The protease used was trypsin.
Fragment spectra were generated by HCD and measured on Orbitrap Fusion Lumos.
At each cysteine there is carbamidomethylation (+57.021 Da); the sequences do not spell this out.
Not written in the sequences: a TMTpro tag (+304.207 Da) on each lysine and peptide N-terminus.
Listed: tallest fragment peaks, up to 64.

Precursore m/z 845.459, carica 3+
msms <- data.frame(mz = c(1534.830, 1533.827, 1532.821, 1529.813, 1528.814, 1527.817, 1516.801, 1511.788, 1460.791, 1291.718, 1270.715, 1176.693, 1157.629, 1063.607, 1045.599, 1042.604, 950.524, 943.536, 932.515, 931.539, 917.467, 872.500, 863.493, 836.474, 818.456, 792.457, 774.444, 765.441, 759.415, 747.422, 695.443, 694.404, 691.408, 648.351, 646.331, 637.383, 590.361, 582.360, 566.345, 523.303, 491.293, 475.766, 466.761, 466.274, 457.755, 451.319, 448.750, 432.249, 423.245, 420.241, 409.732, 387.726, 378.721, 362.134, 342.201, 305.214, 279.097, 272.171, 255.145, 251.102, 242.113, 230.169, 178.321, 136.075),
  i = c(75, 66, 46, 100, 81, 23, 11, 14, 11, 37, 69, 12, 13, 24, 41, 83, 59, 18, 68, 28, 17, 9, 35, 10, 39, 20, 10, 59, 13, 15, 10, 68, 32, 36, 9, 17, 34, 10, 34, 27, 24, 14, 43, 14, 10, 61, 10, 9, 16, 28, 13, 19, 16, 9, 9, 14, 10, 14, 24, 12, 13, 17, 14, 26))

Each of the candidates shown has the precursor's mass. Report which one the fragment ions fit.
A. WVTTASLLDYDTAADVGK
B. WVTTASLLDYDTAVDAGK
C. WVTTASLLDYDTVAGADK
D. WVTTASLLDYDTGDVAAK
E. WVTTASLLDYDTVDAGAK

Choose C, WVTTASLLDYDTVAGADK. b and y ions matched: 10 for A, 11 for B, 14 for C, 10 for D and 11 for E.

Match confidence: 99%
Fragment matches: 136.075 = imm(Y) | 305.214 = cleaved tag | 342.201 = internal LLD | 451.319 = y1+ | 491.293 = b1+ | 566.345 = y2+ | 590.361 = b2+ | 637.383 = y3+ | 691.408 = b3+ | 694.404 = y4+ | 765.441 = y5+ | 774.444 = b4-H2O+ | 792.457 = b4+ | 863.493 = b5+ | 932.515 = b6-H2O+ | 950.524 = b6+ | 1045.599 = b7-H2O+ | 1063.607 = b7+ | 1176.693 = b8+ | 1291.718 = b9+